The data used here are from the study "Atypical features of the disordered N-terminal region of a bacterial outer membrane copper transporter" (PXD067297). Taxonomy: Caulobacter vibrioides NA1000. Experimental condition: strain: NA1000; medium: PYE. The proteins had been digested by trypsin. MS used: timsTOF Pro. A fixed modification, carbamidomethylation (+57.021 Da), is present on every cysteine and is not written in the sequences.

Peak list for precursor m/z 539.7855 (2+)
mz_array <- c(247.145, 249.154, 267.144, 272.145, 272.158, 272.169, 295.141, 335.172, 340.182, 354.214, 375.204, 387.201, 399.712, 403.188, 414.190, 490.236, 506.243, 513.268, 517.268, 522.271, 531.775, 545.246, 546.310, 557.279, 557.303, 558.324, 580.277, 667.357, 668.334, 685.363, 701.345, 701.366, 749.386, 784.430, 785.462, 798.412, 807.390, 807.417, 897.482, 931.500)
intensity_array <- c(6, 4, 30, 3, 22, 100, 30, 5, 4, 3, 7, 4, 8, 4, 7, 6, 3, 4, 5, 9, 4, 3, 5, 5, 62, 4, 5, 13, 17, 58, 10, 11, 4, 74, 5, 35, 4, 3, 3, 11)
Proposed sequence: FFVQGIDPR (99%)
Precursor error: -4.0 ppm
Bond coverage: 6 of 8
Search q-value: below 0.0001
Protein: Tellurium resistance protein terC (CCNA_03796, A0A0H3CD83)
Position in protein: 193-201
Organism: Caulobacter vibrioides
Precursor neutral mass: 1077.556 Da
Residues whose order the peaks leave open: G5-I6, P8-R9
Peak annotations: 272.169 is y2 | 784.430 is y7 | 557.303 is y5 | 685.363 is y6 | 295.141 is b2 | 267.144 is a2 | 668.334 is y6-NH3 | 667.357 is y6-H2O | 931.500 is y8 | 522.271 is b4 | 375.204 is int FVQ | 247.145 is int FV | 387.201 is y3 | 807.417 is b7